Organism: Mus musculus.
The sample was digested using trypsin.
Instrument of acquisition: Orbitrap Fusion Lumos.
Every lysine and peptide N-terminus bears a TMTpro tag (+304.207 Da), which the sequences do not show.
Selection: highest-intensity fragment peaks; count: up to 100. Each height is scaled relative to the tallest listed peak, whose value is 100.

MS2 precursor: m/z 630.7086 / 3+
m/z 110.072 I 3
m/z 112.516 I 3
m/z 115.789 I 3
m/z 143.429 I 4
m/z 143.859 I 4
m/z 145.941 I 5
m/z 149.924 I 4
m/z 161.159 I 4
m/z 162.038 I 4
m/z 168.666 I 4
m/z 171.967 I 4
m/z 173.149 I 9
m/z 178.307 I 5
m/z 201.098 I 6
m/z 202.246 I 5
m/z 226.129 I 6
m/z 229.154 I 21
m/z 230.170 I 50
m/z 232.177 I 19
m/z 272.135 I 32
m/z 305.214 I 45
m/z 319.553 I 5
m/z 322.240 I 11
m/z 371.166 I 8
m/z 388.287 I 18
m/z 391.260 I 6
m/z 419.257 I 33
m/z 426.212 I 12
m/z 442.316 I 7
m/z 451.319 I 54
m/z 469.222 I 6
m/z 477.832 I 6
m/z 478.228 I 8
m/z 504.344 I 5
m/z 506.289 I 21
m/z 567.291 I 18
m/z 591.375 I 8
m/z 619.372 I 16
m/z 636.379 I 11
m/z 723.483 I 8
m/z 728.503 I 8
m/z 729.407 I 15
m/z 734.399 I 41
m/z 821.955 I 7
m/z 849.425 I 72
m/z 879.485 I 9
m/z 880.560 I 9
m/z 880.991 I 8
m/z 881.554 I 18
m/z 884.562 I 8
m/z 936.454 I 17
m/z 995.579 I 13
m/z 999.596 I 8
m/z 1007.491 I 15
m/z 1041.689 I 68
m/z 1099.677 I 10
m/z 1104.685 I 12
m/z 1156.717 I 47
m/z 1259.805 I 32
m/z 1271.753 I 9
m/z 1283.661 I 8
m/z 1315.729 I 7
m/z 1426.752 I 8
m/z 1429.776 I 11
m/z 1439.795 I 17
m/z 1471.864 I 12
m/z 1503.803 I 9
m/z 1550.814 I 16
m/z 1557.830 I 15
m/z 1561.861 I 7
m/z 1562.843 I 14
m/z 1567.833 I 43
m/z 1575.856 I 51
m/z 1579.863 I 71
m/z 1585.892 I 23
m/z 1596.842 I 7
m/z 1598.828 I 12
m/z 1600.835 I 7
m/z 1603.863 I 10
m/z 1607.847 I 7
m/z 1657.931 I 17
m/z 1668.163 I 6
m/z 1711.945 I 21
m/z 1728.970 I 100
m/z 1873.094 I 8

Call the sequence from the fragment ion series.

For the precursor at m/z 630.7086 in charge state 3+, the neutral mass is 1889.104 Da.

From a start of water plus a proton (19.018), the y ions read from the C-terminal end:
y1 451.319: +432.301 = K(+304.21)
y 1041.689: +590.370 = a gap of unknown composition
y 1156.717: +115.028 = D
y 1271.753: +115.036 = D
y 1471.864: +200.111 = a gap that could be L/I + S, or T + V
From: last y ion; to: whole peptide (MH+); difference: 418.25 = N with the terminal +304.21

b-ion ladder, read starting at the N-terminus, from a single proton (1.007):
b1 419.257: +418.250 = N with the terminal +304.21
b2 506.289: +87.032 = S
b3 619.372: +113.083 = L/I
b4 734.399: +115.027 = D
b5 849.425: +115.026 = D
b6 936.454: +87.029 = S
b7 1007.491: +71.037 = A
b8 1439.795: +432.304 = K(+304.21)
Whole peptide (MH+, less water) minus the last b ion: 432.31 = K(+304.21)

The spectrum is assigned to NSLDDSAKK, calculated mass 1889.104 Da. Note that the steps do not separate L from I.

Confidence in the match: high
Peak identities: 305.214 tag ion, 391.260 a1, 419.257 b1, 442.316 y2++, 451.319 y1, 477.832 y3++, 506.289 b2, 591.375 a3, 619.372 b3, 636.379 y6++, 734.399 b4, 849.425 b5, 936.454 b6, 1007.491 b7, 1041.689 y4, 1156.717 y5, 1271.753 y6, 1439.795 b8, 1471.864 y8